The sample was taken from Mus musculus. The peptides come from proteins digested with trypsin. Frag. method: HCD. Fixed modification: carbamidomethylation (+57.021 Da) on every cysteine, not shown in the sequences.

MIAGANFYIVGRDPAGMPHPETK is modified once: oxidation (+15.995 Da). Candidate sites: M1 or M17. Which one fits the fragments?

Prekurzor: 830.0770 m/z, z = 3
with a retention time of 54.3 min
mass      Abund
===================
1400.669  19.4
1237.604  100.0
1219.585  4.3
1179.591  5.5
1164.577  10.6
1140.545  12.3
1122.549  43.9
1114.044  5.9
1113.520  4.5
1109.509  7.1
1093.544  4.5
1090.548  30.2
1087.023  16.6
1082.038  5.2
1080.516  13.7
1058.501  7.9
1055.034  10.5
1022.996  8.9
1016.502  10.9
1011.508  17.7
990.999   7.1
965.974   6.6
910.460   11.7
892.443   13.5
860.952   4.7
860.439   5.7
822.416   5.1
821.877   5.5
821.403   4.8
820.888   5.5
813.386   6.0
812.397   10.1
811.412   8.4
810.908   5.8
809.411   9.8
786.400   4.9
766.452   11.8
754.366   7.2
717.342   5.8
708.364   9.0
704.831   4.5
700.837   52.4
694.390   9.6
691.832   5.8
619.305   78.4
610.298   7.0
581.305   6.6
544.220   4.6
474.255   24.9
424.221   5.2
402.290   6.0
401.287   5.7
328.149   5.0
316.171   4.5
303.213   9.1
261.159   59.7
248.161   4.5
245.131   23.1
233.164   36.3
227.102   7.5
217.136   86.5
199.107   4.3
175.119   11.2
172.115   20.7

The peptide is MIAGANFYIVGRDPAGM(ox)PHPETK, with the modification on M17. The assignment to M17 agrees with b2 at 245.131, y20^2 at 1087.023 and y21^2 at 1122.549, while the assignment to M1 does not.

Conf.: 0.99
Explained peaks:
248.161  y2
474.255  y4
708.364  y6
1080.516  y10
704.831  y13^2
754.366  y14^2
810.908  y15^2
892.443  y16^2
965.974  y17^2
1022.996  y18^2
1058.501  y19^2
1087.023  y20^2
1122.549  y21^2
245.131  b2
316.171  b3
860.439  y16-CH4SO^2
990.999  y18-CH4SO^2
1090.548  y21-CH4SO^2
1114.044  y21-NH3^2
217.136  a2
328.149  PET internal
424.221  FYI internal
811.412  y15^2+i